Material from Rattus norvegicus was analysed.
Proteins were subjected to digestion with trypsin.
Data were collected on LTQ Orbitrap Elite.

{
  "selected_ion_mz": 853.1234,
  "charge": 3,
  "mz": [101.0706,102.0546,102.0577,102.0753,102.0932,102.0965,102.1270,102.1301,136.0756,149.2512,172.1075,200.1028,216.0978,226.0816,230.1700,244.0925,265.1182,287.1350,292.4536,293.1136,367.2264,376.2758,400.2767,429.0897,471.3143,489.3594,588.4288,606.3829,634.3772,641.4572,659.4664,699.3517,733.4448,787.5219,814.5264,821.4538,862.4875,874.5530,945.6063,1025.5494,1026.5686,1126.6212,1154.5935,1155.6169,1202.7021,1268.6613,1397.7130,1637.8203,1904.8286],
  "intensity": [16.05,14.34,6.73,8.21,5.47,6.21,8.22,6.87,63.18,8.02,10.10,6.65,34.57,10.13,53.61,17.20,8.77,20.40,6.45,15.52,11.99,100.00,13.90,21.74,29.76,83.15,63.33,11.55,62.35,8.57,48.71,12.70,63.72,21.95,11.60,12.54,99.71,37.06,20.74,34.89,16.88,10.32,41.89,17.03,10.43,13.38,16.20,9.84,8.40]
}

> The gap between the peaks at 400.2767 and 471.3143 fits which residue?
With a residue mass of 71.0371, alanine (A) matches the gap of 71.0376.

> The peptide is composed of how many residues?
19 amino acid residues.

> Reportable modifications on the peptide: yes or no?
Yes. What should be reported: a TMT 6/10/11-plex tag on the N-terminus and a TMT 6/10/11-plex tag on K19.

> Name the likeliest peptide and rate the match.
[TMT6plex]-GLAYVEYENESQASQAVLK[TMT6plex]
Posterior probability: 99%

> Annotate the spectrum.
Q immonium (101.0706), E immonium (102.0546), Y immonium (136.0756), internal QA-28 (172.1075), internal QA (200.1028), internal SQ (216.0978), internal EN-18 (226.0816), whole tag (230.1700), internal EN (244.0925), internal EY-28 (265.1182), internal SQA (287.1350), internal EY (293.1136), y1 (376.2758), b2 (400.2767), b3 (471.3143), y2 (489.3594), y3 (588.4288), a4 (606.3829), b4 (634.3772), y4-18 (641.4572), y4 (659.4664), b5 (733.4448), y5 (787.5219), b6 (862.4875), y6 (874.5530), b7 (1025.5494), b8 (1154.5935)

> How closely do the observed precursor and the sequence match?
That is an error of +0.3 ppm, since the calculated m/z is 853.1232.

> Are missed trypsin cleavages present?
No missed cleavages.